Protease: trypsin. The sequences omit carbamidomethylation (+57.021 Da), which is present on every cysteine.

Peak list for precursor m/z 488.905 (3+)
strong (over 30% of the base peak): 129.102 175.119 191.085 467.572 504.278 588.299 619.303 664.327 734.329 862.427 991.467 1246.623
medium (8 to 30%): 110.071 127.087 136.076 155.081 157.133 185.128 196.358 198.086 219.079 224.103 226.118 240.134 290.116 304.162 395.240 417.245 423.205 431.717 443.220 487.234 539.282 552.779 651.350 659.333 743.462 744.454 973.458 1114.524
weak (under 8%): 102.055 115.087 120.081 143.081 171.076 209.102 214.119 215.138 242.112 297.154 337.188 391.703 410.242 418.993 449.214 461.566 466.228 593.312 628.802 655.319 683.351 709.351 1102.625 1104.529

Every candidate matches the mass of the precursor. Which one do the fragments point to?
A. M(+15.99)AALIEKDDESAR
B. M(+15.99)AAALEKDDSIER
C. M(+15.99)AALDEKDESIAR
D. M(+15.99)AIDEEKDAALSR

B, peptide M(+15.99)AAALEKDDSIER.

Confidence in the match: 99%
Ion assignments:
  734.329 y6
  1246.623 y11
  504.278 y4
  619.303 y5
  991.467 y8
  467.572 prec-CH4SO(3+)
  862.427 y7
  175.119 y1
  191.085 a2
  588.299 y10(2+)
  219.079 b2
  487.234 y8-H2O(2+)
  431.717 y7(2+)
  552.779 y9(2+)
  304.162 y2
  659.333 y12(2+)
  417.245 y3
  290.116 b3
  226.118 b3-CH4SO
  185.128 internal AL
  157.133 internal AL-CO
  539.282 b6-CH4SO
  155.081 b2-CH4SO
  973.458 y8-H2O
  423.205 y7-NH3(2+)
  214.119 internal AAA
  410.242 b5-CH4SO
  143.081 internal AA
  297.154 b4-CH4SO
  115.087 internal AA-CO
  102.055 Imm-E